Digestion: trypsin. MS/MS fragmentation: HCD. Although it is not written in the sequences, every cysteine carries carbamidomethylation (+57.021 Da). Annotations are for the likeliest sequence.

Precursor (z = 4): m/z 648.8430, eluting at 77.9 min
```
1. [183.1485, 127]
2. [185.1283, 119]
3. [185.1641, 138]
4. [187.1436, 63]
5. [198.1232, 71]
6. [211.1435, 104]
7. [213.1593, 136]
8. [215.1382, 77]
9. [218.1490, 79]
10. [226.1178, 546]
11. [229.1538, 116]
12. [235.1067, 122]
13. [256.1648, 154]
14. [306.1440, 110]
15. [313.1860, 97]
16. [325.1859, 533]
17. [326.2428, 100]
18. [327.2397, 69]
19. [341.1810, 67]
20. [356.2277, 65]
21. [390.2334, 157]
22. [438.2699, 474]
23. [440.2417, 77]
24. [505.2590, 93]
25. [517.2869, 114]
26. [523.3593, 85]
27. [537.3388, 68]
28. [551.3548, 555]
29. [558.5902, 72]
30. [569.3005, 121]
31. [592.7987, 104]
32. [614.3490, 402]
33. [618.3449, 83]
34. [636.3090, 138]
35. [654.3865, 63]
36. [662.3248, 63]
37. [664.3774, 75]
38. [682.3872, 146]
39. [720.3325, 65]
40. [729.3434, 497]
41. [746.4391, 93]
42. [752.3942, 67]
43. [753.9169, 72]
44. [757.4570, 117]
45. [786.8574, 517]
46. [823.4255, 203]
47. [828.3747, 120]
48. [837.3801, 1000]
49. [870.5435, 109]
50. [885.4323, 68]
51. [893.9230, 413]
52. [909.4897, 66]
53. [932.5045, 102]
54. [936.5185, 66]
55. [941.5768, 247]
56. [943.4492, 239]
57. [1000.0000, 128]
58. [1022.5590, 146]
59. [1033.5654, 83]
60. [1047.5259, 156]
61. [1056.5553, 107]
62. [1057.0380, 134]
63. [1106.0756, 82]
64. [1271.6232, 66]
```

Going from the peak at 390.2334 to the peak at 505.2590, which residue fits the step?
The gap comes to 115.0256. The residue that fits is asparagine (N) with deamidation, residue mass 115.0269.

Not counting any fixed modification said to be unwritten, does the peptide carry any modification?
Yes. What should be reported: deamidation on N21.

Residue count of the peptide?
25 amino acid residues.

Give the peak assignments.
218.1490 = y2 +AK; 390.2334 = y4 +AT; 505.2590 = y5 +N[Deamidated]; 618.3449 = y6 +L; 746.4391 = y7 +K; 932.5045 = y9 +AD; 1047.5259 = y10 +D; 592.7987 = y11²⁺ +H; 1271.6232 = y12 +S; 636.3090 = y12²⁺; 729.3434 = y14²⁺ +GE; 786.8574 = y15²⁺ +D; 837.3801 = y16²⁺ +T; 558.5902 = y16³⁺; 893.9230 = y17²⁺ +I; 943.4492 = y18²⁺ +V; 1000.0000 = y19²⁺ +I; 1106.0756 = y21²⁺ +VL; 720.3325 = y14-H2O²⁺; 828.3747 = y16-H2O²⁺; 185.1641 = int VL-CO; 187.1436 = int IT-CO; 198.1232 = int PQ-CO; 213.1593 = int VL; 215.1382 = int IT; 226.1178 = int PQ; 325.1859 = int VPQ; 326.2428 = int VLI; 438.2699 = int PQVL; 551.3548 = int PQVLI

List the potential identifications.
  GVPQVLIVITDGESHDADKLN[Deamidated]ATAK, 99%

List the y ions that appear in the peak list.
y2, y4, y5, y6, y7, y9, y10, y11, y12, y14, y15, y16, y17, y18, y19 and y21.

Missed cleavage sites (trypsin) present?
Number missed: 1, directly after K19.